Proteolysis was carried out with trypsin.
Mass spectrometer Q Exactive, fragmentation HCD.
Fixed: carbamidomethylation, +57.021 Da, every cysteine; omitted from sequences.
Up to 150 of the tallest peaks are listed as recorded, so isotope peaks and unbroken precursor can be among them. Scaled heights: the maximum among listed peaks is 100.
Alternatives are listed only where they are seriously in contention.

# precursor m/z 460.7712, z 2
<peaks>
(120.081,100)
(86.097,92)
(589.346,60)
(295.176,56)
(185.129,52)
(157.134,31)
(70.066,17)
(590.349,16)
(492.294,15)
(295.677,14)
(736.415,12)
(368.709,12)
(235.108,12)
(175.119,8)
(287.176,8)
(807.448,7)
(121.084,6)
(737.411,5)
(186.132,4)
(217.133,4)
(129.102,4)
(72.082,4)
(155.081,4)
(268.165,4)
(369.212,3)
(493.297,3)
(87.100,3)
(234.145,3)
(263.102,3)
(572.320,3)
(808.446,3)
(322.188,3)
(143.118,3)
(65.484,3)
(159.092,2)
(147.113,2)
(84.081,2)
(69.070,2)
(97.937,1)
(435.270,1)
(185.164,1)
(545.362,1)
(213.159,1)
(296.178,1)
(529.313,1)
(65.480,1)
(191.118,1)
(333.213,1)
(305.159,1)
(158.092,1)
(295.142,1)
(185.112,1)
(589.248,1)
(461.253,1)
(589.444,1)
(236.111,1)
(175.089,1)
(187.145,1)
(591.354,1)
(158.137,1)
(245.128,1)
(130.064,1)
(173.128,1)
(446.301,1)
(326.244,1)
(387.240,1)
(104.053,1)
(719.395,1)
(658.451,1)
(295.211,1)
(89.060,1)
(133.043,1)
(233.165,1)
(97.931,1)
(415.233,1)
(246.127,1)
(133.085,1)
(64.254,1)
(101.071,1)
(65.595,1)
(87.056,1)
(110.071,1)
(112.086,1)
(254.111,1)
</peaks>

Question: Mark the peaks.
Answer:
70.066  immonium P
86.097  immonium L/I
87.100  immonium L/I isotope
112.086  immonium R-NH3
120.081  immonium F
121.084  immonium F isotope
155.081  int(PG)
157.134  a2+
158.092  y1-NH3+
158.137  a2+ isotope
175.119  y1+
185.129  b2+
186.132  b2+ isotope
217.133  int(FP-CO)
245.128  int(FP)
268.165  int(PGI)
295.176  y5++
295.677  y5++ isotope
296.178  y5++ 2nd isotope
305.159  y2-NH3+
322.188  y2+
368.709  y6++
369.212  y6++ isotope
415.233  int(FPGI)
435.270  y3+
492.294  y4+
493.297  y4+ isotope
572.320  y5-NH3+
589.346  y5+
590.349  y5+ isotope
591.354  y5+ 2nd isotope
736.415  y6+
807.448  y7+
808.446  y7+ isotope

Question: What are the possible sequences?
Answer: IAFPGIFR
Certainty: secure, 99%
Other contenders: n/a